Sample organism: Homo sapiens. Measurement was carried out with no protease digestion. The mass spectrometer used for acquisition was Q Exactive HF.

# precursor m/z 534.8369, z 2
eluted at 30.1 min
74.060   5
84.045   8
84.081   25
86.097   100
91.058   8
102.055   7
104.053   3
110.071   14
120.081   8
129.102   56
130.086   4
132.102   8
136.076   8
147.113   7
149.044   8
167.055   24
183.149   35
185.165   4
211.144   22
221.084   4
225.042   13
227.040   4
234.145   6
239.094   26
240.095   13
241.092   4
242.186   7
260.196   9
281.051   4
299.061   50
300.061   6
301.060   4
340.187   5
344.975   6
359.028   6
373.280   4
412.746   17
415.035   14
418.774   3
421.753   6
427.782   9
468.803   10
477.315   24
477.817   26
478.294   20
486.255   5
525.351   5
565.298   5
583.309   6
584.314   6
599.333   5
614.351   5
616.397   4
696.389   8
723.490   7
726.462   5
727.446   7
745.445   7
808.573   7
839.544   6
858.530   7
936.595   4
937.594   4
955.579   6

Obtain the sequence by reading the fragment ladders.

Neutral precursor mass: 1067.659 Da, from m/z 534.8369 at charge 2+.

y ladder from the C-terminus, baseline water + proton = 19.018:
y1 132.102: +113.084 = L/I
y2 260.196: +128.094 = K
y3 373.280: +113.084 = L/I
y5 616.397: +243.117 = a mass that would fit D + K, or G + W, or R + S
y6 745.445: +129.048 = E
y7 858.530: +113.085 = L/I
y8 955.579: +97.049 = P
Last y -> MH+ (whole peptide): 113.09 = L/I

Series: b; read from: N-terminus; start: a proton (1.007):
b2 211.144: +210.137 = a mass that would fit L/I + P
b? 696.389: +485.245 = an open gap
Last b ion to whole peptide (MH+, less water): 354.27 = an open gap

Result: LPLE[gap 243.117]LKL, incomplete where a mass is shown. Leu and Ile weigh the same, so both are written L.

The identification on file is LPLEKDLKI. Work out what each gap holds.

KD weighs 243.122, for the gap of 243.117.
Peptide mass: 1067.659 Da (calculated).

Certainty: 99%
Ions assigned: immonium E-H2O at 84.05, immonium K-NH3 at 84.08, immonium L/I at 86.10, immonium E at 102.06, y1 at 132.10, a2 at 183.15, b2 at 211.14, y2-H2O at 242.19, y2 at 260.20, b6-NH3++ at 340.19, y3 at 373.28, y8++ at 478.29, int LEKD at 486.26, int PLEKD at 583.31, y5 at 616.40, b6 at 696.39, y6 at 745.45, y7 at 858.53, y8 at 955.58